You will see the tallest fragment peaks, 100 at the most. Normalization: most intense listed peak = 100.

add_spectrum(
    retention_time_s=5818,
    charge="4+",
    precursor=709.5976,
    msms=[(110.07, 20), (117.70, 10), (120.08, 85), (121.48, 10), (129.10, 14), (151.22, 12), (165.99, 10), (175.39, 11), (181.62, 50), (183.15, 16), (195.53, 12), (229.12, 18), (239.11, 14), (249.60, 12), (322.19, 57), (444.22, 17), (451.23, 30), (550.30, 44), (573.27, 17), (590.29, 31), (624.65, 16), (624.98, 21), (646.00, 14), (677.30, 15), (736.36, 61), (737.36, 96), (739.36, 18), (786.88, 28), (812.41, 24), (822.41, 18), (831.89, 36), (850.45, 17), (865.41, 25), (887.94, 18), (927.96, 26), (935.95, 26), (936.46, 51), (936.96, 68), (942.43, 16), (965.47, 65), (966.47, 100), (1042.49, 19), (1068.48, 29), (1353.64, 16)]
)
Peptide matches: {"KAFNEFLDPLAHTHFTTEGEVEFR": "strong"}
Calculated mass: 2834.3664 Da
Precursor mass error: -1.8 ppm
Order not fixed by the main ion series: K1-E5, P9-T17, G19-E20, F23-R24
Assignments:
y_2 322.19
y_3 451.23
y_4 550.30
y_6 736.36
y_7 865.41
y_16++ 935.95
b_5 590.29
b_6 737.36
b_7 850.45
b_8 965.47
b_4-NH3 444.22
b_5-NH3 573.27
internal LD 229.12
internal HT 239.11
imm(H) 110.07
imm(F) 120.08
y_16++ M+1 936.46
y_16++ M+2 936.96

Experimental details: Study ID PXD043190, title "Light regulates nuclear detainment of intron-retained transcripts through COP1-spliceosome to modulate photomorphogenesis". Organism of origin: Arabidopsis thaliana. Digestion was done with trypsin. Instrument used: Orbitrap Fusion. Fragmentation used: HCD.